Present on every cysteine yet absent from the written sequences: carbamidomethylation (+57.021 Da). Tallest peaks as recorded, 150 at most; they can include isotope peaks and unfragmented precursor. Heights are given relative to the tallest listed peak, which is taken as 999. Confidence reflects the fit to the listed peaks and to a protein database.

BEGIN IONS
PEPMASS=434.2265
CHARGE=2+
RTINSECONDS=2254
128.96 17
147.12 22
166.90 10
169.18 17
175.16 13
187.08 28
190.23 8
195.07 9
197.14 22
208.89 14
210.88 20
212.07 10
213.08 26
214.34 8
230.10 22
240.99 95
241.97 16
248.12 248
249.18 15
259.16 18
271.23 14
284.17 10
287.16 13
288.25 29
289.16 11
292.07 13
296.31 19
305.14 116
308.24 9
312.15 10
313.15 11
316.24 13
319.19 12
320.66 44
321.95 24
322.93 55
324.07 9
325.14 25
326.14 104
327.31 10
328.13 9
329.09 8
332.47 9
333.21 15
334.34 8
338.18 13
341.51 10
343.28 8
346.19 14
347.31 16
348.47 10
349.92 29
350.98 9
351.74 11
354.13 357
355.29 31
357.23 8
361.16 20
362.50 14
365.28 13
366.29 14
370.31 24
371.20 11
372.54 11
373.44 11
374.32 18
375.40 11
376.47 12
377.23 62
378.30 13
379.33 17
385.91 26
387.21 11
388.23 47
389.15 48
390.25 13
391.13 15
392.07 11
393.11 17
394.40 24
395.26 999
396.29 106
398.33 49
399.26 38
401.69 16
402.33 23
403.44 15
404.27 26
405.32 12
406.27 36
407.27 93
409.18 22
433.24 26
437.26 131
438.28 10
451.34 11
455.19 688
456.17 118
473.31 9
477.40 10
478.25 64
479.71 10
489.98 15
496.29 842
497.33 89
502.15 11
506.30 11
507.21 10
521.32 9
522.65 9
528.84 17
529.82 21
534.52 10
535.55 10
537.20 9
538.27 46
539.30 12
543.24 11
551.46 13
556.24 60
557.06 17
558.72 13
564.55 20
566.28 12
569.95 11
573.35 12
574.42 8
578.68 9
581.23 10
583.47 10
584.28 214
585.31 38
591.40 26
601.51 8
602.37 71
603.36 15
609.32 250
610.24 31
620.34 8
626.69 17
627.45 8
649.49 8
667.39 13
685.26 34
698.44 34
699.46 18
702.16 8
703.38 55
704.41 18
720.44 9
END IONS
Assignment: EELTFTK
Chance of being right: 0.95
Formula: C39H62N8O14
Calculated monoisotopic mass: 866.4385 Da
Precursor error: -0.1 ppm
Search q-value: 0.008
From protein: pyruvate, phosphate dikinase (TCDM_00696, V5BBD4)
Stretches of unproven order: none
Interpreted peaks: y1 = 147.12; y2-H2O = 230.10; b2-H2O = 240.99; y2 = 248.12; y5 2+ = 305.14; b3-H2O = 354.13; b3-H2O 13C = 355.29; y3-H2O = 377.23; y3-H2O 13C = 378.30; y3 = 395.26; y3 13C = 396.29; b4-H2O = 455.19; b4-H2O 13C = 456.17; y4-H2O = 478.25; y4 = 496.29; y4 13C = 497.33; y5-H2O = 591.40; b5-H2O = 602.37; b5-H2O 13C = 603.36; y5 = 609.32; y5 13C = 610.24; b6-H2O = 703.38; b6-H2O 13C = 704.41

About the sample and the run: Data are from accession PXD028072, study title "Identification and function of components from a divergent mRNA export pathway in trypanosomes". Taxonomy: Trypanosoma cruzi Dm28c. Protease used: trypsin. Measurements were performed with LTQ Orbitrap XL ETD as the instrument. Expect fragment mass errors of up to 0.5 m/z.